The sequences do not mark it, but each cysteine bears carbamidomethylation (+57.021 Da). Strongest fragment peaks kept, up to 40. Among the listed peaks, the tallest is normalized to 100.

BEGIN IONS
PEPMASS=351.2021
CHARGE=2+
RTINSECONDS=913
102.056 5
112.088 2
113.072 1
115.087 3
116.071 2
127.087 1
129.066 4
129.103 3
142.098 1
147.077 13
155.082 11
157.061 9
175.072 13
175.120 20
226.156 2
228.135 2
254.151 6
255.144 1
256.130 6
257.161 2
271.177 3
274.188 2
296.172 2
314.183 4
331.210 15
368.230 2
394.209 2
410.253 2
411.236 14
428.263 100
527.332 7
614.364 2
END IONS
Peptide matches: {"SSVPGVR": 0.99}
PTMs: none
Elemental formula: C29H52N10O10
Monoisotopic mass: 700.3868 Da
Error: +4.1 ppm
Matched intensity: 87%
Bonds covered: 6 of 6
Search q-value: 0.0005
Protein match: Vimentin (VIM, F7B5C4)
Residues: 72-78
Protein's organism: Equus caballus
Measured neutral mass: 700.390 Da
Peak annotations: {"175.120": "y1", "274.188": "y2", "331.210": "y3", "428.263": "y4", "527.332": "y5", "614.364": "y6", "175.072": "b2", "257.161": "y2-NH3", "314.183": "y3-NH3", "410.253": "y4-H2O", "411.236": "y4-NH3", "157.061": "b2-H2O", "256.130": "b3-H2O", "147.077": "a2", "127.087": "internal PG-CO", "155.082": "internal PG", "254.151": "internal VPG", "112.088": "immonium R-NH3"}

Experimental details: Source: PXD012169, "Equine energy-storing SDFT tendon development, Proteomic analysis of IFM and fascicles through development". Sampled organism(s): Equus caballus. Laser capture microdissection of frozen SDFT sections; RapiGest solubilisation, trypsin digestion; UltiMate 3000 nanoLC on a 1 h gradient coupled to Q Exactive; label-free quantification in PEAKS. Experimental condition: material: superficial digital flexor tendon interfascicular matrix. enzyme=trypsin. Tandem mass spectra were obtained on Q Exactive.